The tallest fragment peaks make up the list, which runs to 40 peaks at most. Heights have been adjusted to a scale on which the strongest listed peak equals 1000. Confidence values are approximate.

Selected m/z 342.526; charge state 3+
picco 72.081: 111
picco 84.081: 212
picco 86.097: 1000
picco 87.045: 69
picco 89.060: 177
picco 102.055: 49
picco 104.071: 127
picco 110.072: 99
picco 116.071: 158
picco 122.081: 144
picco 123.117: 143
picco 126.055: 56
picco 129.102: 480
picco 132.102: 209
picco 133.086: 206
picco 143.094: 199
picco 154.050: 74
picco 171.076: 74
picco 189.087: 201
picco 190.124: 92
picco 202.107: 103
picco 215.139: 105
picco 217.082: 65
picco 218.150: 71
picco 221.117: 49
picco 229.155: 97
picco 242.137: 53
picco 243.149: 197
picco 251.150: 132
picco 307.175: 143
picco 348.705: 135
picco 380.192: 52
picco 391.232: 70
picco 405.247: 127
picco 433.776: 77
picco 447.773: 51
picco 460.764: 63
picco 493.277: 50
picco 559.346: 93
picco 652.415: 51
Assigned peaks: V immonium (72.081), K-NH3 immonium (84.081), L/I immonium (86.097), E immonium (102.055), H immonium (110.072), a2 (189.087), b2 (217.082), y2 (218.150), y6 2+ (348.705), int(ELH) (380.192), y7 2+ (405.247), y8-H2O 2+ (460.764), int(ELHL) (493.277), y5 (559.346)
Proposed sequence: SELHLEVKA
Confidence in the match: 99%
Intensity explained: 41%; Protein: Protein kinase C and casein kinase substrate in neurons protein 2 (PACSIN2, Q9UNF0); Protein positions: 94-102; Neutral mass: 1024.556 Da; Order not shown by the fragments: S1-E2, L5-V7, K8-A9

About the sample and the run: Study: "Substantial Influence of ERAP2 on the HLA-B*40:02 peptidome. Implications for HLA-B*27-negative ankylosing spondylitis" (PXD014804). Sample: Homo sapiens. Conditions of this sample: strain: HMy2.C1R transfected with HLA-B*40:02; material: B lymphoblastoid cells; extract: HLA class I-bound peptides (W6/32 immunoaffinity, acid elution). Digestion enzyme: none used. How were the spectra acquired? On Q Exactive, using HCD.